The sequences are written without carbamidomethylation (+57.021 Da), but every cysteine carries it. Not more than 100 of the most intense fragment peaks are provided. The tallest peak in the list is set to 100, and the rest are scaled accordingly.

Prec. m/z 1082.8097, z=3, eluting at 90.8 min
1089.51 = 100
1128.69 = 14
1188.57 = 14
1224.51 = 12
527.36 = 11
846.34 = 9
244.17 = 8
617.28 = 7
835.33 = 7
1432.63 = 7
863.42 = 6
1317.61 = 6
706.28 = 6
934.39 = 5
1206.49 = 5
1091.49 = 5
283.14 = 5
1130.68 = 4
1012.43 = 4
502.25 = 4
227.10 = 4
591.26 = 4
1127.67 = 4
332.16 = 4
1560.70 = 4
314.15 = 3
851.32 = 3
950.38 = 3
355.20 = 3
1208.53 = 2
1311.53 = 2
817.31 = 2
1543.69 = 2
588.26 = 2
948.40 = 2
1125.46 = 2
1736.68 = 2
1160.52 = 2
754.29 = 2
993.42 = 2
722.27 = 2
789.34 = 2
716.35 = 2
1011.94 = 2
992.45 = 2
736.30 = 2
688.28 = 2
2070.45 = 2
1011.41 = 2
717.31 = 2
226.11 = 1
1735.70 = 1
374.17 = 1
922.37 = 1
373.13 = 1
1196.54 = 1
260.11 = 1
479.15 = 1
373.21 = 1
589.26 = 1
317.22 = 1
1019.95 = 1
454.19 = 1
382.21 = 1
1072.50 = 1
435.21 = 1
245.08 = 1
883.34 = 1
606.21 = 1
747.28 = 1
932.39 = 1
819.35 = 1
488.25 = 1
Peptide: EM[Oxidation]YGSGLEGAGGVPSFMQDEVPEFVDEEPK (99%)
Calculated mass: 3245.4057 Da | Intensity explained: 66% | Observed mass: 3245.407 Da | Order not fixed by the main ion series: E1-L7, G9-A10, P14-M17, P29-K30
Ion assignments: 244.17 is y2 +PK, 373.21 is y3 +E, 502.25 is y4 +E, 617.28 is y5 +D, 716.35 is y6 +V, 863.42 is y7 +F, 992.45 is y8 +E, 1089.51 is y9 +P, 1188.57 is y10 +V, 1317.61 is y11 +E, 1432.63 is y12 +D, 1560.70 is y13 +Q, 1011.94 is y17++, 754.29 is b7, 883.34 is b8 +E, 1011.41 is b10 +GA, 1125.46 is b12 +GG, 1224.51 is b13 +V, 355.20 is y3-H2O, 1072.50 is y9-NH3, 1543.69 is y13-NH3, 479.15 is b4-H2O, 736.30 is b7-H2O, 819.35 is b8-CH4SO, 922.37 is b9-H2O, 1160.52 is b13-CH4SO, 1206.49 is b13-H2O, 227.10 is int. PE, 314.15 is int. PSF-H2O, 332.16 is int. PSF, 373.13 is int. QDE, 588.26 is int. PEFVD, 591.26 is int. PSFMQ, 706.28 is int. PSFMQD, 717.31 is int. PEFVDE

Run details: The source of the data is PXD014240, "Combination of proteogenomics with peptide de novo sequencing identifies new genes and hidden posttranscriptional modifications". Sample: Sordaria macrospora. Experimental condition: strain: R19027 (wild type); genotype: wild type; genome: PRJNA391581; material: mycelium; time: 7 days; medium: BMM liquid medium; method: trypsin digestion, pH 8. Protease used: trypsin.